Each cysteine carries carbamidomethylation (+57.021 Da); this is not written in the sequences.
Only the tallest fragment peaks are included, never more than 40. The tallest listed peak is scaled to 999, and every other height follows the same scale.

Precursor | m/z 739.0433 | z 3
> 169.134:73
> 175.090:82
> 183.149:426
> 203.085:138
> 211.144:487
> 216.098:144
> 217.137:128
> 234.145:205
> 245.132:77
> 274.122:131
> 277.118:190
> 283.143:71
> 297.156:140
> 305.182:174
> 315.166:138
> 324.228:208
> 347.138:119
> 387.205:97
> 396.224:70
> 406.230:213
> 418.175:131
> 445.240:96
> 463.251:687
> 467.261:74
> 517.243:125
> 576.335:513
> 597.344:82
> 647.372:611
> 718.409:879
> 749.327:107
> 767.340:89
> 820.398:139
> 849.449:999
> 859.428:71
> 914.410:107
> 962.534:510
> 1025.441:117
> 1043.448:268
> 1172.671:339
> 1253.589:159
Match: VSQMASYFEPLIMAAIGTASK
Confidence: 99%
Next best: nothing close
PTMs: none
Elemental formula: C99H159N23O30S2
Error: +0.7 ppm
Neutral mass: 2214.108 Da
Order not fixed by the main ion series: V1-Q3, M4-A5, S6-Y7, P10-L11, S20-K21
Peak labels: 175.090 [MA-CO internal], 183.149 [PL-CO internal], 203.085 [MA internal], 211.144 [PL internal], 216.098 [SQ internal], 217.137 [IM-CO internal], 234.145 [y2+], 245.132 [IM internal], 274.122 [MAA internal], 277.118 [FE internal], 297.156 [b3-H2O+], 305.182 [y3+], 315.166 [b3+], 324.228 [PLI internal], 347.138 [SQM internal], 387.205 [IMAA internal], 406.230 [y4+], 418.175 [SQMA internal], 445.240 [y5-H2O+], 463.251 [y5+], 517.243 [b5+], 576.335 [y6+], 597.344 [PLIMAA internal], 647.372 [y7+], 718.409 [y8+], 749.327 [b7-H2O+], 767.340 [b7+], 849.449 [y9+], 914.410 [b8+], 962.534 [y10+], 1025.441 [b9-H2O+], 1043.448 [b9+], 1172.671 [y12+], 1253.589 [b11+]

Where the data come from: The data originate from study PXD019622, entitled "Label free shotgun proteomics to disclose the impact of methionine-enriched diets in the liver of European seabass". Taxon: Dicentrarchus labrax. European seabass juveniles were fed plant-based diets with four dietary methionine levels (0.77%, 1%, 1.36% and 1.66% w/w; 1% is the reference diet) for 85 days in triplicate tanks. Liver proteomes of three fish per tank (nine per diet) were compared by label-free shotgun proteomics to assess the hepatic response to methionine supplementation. Recorded for this sample: material: liver; time: 85 days of feeding. Digestion of the proteins employed trypsin. Spectra were acquired on Q Exactive.